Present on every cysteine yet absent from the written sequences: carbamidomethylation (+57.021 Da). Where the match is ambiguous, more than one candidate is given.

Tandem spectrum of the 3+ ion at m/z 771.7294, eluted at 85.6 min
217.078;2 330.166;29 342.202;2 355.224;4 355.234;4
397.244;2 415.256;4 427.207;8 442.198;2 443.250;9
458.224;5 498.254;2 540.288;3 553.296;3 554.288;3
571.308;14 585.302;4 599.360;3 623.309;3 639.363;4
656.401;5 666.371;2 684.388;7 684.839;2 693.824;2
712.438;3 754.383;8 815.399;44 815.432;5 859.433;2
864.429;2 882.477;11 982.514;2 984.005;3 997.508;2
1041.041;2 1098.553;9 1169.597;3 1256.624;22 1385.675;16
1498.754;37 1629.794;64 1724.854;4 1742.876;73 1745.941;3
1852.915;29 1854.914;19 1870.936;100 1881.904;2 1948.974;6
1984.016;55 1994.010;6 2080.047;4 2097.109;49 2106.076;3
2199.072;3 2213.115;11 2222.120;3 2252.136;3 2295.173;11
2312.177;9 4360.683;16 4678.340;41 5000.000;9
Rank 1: TDLLQLMLESATDKDVIHDR [confident, 99%]
Elemental formula: C98H165N27O35S | Precursor error: -0.8 ppm | Cleavages seen: 16 of 19 | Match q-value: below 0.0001 | Precursor neutral mass: 2312.166 Da | Residues whose order the peaks leave open: T1-D2, H18-R20
Fragment ions: 1870.936 y16, 1742.876 y15, 1629.794 y14, 1984.016 y17, 2097.109 y18, 815.399 y14++, 1498.754 y13, 1852.915 y16-H2O, 330.166 b3, 1256.624 y11, 1385.675 y12, 571.308 b5, 882.477 y7, 443.250 b4, 1098.553 y9, 427.207 y3, 754.383 y6, 684.388 b6, 815.432 b7, 458.224 int DKDV, 656.401 a6, 639.363 y5, 415.256 a4, 1724.854 y15-H2O, 355.234 int LLQ, 585.302 y10++, 553.296 b5-H2O, 1169.597 y10, 554.288 b5-NH3, 984.005 y17-NH3++, 540.288 y4, 997.508 y8, 342.202 int DLL, 217.078 b2

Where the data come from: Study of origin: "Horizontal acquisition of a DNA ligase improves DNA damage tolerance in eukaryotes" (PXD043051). The material is from Adineta vaga. Recorded for this sample: material: whole animal soluble protein extract. Protease: trypsin. Spectrometer: timsTOF Pro.